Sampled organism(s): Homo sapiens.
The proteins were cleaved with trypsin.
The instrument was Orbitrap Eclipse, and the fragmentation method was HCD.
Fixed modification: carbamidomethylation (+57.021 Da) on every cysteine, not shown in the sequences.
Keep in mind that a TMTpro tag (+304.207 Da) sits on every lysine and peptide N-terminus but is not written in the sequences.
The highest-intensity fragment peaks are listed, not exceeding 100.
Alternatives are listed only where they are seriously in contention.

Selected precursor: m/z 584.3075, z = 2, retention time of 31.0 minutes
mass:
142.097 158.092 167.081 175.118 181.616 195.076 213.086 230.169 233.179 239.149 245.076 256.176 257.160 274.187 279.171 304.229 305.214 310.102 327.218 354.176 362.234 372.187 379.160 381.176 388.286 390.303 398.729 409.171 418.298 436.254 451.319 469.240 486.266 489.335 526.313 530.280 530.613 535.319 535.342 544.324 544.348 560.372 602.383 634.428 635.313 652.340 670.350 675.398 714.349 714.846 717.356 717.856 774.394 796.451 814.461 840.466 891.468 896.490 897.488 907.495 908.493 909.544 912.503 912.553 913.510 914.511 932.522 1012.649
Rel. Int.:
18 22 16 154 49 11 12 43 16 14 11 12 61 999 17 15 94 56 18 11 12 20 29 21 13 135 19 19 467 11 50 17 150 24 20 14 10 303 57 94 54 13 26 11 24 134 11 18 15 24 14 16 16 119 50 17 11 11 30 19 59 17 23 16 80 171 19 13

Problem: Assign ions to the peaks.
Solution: [(175.118, "y1 +R"), (274.187, "y2 +V"), (486.266, "y4 +PD"), (418.298, "b1 +L"), (158.092, "y1-NH3"), (256.176, "y2-H2O"), (257.160, "y2-NH3"), (372.187, "y3-NH3"), (469.240, "y4-NH3"), (652.340, "y6-H3PO4"), (796.451, "b5-H3PO4"), (390.303, "a1"), (535.319, "parent-H3PO4(2+)"), (213.086, "int. PD"), (305.214, "whole tag")]

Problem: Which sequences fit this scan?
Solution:
1) LPS[+79.9663]PDVR [near certain]